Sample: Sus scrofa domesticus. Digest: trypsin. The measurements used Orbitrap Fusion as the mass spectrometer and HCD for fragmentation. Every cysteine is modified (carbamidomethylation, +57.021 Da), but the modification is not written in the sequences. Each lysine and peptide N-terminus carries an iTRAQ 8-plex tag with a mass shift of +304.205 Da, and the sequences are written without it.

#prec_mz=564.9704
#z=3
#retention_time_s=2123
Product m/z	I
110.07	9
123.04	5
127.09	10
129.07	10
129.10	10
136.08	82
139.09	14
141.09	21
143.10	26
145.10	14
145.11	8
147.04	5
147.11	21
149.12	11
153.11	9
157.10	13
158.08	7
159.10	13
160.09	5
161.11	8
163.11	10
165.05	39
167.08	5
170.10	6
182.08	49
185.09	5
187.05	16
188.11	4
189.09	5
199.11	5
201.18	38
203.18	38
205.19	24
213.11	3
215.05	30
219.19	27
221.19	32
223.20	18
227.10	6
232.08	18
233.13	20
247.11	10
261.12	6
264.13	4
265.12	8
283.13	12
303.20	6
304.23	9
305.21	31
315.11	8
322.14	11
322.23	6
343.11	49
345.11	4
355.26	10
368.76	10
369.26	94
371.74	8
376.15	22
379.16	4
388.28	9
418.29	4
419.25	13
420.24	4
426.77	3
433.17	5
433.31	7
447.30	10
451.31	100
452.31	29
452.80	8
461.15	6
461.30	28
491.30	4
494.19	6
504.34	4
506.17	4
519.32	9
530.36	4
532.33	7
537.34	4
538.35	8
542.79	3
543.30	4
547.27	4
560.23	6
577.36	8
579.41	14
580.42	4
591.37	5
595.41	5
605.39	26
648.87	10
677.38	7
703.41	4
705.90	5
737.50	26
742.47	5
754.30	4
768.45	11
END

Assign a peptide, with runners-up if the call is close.
KPSPYDGGTY (prob. 0.99)

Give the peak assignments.
- 136.08: immonium Y
- 182.08: y1
- 265.12: y2-H2O
- 283.13: y2
- 322.14: y3-H2O
- 369.26: b1^2
- 376.15: PYD internal
- 379.16: y4-H2O
- 433.17: PYDG internal
- 452.80: b3-NH3^2
- 461.30: b3^2
- 494.19: y5-H2O
- 560.23: PSPYD internal
- 591.37: b5^2
- 648.87: b6^2
- 677.38: b7^2
- 705.90: b8^2
- 737.50: b1
- 754.30: y7-H2O